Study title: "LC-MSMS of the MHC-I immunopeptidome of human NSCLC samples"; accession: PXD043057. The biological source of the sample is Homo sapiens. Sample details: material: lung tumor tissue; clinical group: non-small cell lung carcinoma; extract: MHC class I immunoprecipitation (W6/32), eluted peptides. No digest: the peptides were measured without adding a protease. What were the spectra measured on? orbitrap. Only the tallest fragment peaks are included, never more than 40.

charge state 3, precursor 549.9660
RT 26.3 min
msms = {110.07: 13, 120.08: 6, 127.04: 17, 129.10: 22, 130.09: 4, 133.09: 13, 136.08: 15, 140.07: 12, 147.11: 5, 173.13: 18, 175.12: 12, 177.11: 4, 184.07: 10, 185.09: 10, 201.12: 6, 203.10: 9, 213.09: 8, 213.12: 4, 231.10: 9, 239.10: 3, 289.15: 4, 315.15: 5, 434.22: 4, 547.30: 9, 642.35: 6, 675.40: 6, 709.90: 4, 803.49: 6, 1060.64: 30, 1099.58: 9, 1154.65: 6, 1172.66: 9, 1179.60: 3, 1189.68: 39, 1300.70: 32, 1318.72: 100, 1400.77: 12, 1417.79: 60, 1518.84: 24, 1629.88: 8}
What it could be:
1. ETVEETRKKLQMR (confidence 0.99)
Modified residues: none; Elemental formula: C68H122N22O23S; Mass error: -0.7 ppm; Explained intensity: 68%; Bonds covered: 10 of 12; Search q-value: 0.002; From protein: RNA-binding protein 48 (RBM48, Q5RL73); Observed mass: 1646.876 Da; Residues whose order the peaks leave open: T6-R7, Q11-M12
Fragment matches: y1 175.12, y3 434.22, y4 547.30, y5 675.40, y6 803.49, y8 1060.64, y9 1189.68, y10 1318.72, y11 1417.79, y12 1518.84, b2 231.10, y9-17 1172.66, y10-18 1300.70, y11-17 1400.77, b2-18 213.09, a2 203.10, int(TV-28) 173.13, int(TV) 201.12